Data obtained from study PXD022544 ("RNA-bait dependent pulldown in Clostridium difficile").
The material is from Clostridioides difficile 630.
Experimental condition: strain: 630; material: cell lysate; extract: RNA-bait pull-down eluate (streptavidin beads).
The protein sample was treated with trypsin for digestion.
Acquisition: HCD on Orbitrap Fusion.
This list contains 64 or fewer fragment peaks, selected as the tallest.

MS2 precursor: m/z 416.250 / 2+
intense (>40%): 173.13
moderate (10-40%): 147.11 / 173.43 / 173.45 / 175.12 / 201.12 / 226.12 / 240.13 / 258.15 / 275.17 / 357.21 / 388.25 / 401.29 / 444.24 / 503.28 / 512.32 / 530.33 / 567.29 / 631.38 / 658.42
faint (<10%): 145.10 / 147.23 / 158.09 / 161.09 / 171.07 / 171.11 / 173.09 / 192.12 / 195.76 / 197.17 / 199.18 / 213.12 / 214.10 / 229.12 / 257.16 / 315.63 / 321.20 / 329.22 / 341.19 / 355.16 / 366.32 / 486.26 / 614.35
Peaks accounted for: 147.11 (y1 +K); 275.17 (y2 +Q); 388.25 (y3 +I); 503.28 (y4 +D); 631.38 (y5 +K); 201.12 (b2 +SL); 329.22 (b3 +K); 444.24 (b4 +D); 257.16 (y2-H2O); 258.15 (y2-NH3); 486.26 (y4-NH3); 614.35 (y5-NH3); 173.13 (a2); 229.12 (internal DI); 357.21 (internal LKD)
Likeliest peptide: SLKDIQK
Confidence: high, 98%
Could also be: none found
Modifications: none; Calculated mass: 830.4862 Da; Matched intensity: 49%; Source protein: ATPase (CD630_22490, Q185C3); Species: Clostridioides difficile; Observed mass: 830.485 Da